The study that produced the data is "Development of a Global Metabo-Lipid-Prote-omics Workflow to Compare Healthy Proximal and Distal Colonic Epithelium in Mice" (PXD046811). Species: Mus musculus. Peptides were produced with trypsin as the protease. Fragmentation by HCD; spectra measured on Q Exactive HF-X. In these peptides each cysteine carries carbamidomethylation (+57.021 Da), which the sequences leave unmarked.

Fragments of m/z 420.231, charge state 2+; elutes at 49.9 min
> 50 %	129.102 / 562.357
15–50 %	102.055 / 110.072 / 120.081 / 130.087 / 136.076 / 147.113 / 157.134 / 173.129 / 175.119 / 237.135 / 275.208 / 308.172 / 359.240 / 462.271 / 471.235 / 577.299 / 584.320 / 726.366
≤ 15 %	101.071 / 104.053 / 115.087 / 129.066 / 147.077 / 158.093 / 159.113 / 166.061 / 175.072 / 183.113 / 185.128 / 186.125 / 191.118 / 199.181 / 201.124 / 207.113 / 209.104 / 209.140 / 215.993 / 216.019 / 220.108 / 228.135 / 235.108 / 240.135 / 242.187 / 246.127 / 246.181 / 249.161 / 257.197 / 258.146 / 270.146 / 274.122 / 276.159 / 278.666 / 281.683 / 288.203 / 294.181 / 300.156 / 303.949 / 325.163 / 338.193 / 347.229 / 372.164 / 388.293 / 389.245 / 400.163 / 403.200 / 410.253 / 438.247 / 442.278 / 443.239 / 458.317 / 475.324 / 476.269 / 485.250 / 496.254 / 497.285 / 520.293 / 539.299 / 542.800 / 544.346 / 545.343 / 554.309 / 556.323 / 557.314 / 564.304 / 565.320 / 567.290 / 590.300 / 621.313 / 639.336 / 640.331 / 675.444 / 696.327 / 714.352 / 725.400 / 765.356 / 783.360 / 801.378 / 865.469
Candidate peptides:
1. LSYSLEK, 0.99
Calculated mass: 838.4436 Da; Bond coverage: 6 of 6; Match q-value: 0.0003; Species: Mus musculus; Neutral mass: 838.447 Da
Matched peaks:
ion	m/z
y1	147.113
y2	276.159
y3	389.245
y4	476.269
y5	639.336
y6	726.366
b2	201.124
b5	564.304
y1-H2O	129.102
y1-NH3	130.087
y2-H2O	258.146
b2-H2O	183.113
a2	173.129
immonium E	102.055
immonium Y	136.076
Probably mixed in: VHAYIISSLKK, 3+, precursor 420.26. Ions: b2 237.135, y2 275.208, b3 308.172, y3 388.293, b4 471.235, y4 475.324, y5 562.357, b5 584.320, y6 675.444